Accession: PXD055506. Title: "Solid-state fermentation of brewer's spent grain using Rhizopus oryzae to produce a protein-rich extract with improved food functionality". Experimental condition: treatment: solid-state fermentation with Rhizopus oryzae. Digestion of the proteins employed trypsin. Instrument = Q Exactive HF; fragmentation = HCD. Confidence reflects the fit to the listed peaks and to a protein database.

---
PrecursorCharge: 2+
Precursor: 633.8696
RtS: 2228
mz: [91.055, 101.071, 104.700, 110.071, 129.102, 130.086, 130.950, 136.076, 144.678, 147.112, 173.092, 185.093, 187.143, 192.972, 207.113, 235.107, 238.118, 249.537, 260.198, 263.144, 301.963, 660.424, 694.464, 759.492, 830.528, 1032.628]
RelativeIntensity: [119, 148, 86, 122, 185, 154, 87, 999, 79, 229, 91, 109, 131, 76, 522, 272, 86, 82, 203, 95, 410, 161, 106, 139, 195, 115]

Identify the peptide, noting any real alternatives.
YATTAVTSLVLK
Probability: 0.99

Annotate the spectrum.
y(1)+ +K 147.112
y(2)+ +L 260.198
y(6)+ 660.424
y(7)+ +V 759.492
y(8)+ +A 830.528
y(10)+ +TT 1032.628
b(2)+ +YA 235.107
y(1)-H2O+ 129.102
y(1)-NH3+ 130.086
a(2)+ 207.113
int(AT) 173.092
Imm-Y 136.076

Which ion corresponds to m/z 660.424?
m/z: 660.424 | Ion: y(6)+ | Description: the last 6 residues (TSLVLK), charge 1+